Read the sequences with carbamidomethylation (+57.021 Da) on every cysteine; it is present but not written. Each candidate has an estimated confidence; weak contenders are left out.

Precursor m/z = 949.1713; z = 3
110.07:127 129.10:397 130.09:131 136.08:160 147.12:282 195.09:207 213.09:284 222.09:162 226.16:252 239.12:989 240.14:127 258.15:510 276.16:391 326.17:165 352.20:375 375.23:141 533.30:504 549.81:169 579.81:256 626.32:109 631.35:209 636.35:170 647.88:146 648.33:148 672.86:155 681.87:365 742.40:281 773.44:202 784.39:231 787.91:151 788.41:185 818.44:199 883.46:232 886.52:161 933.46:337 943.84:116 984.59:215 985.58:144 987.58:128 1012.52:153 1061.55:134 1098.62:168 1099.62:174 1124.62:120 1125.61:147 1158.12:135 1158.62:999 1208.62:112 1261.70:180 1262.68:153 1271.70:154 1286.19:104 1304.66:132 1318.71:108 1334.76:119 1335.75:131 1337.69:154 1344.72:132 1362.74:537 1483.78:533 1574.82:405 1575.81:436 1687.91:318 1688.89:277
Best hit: THLTYRIVNYTPDLPKDAVDSAVEK
Conf.: secure
Modifications: none; Elemental formula: C127H201N33O41; Backbone bonds with an ion: 15 of 24; Organism: Homo sapiens
Marked peaks: 110.07 immonium H, 129.10 y1-H2O, 130.09 y1-NH3, 136.08 immonium Y, 147.12 y1, 213.09 PD internal, 226.16 PK internal, 239.12 b2, 258.15 y2-H2O, 276.16 y2, 326.17 PDL internal, 352.20 b3, 375.23 y3, 533.30 y5, 549.81 b9^2, 579.81 y11^2, 626.32 PKDAVD internal, 631.35 b10^2, 636.35 y12^2, 648.33 y6, 672.86 b11-H2O^2, 681.87 b11^2, 742.40 y14^2, 787.91 b13^2, 818.44 y8, 933.46 y9, 984.59 b8, 1098.62 b9, 1099.62 b9 13C, 1158.62 y11, 1261.70 b10, 1271.70 y12, 1344.72 b11-H2O, 1362.74 b11, 1483.78 y14, 1574.82 b13, 1575.81 b13 13C, 1687.91 b14

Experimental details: The sample analysed here came from Homo sapiens. Proteins were subjected to digestion with trypsin. MS2 fragmentation method: HCD.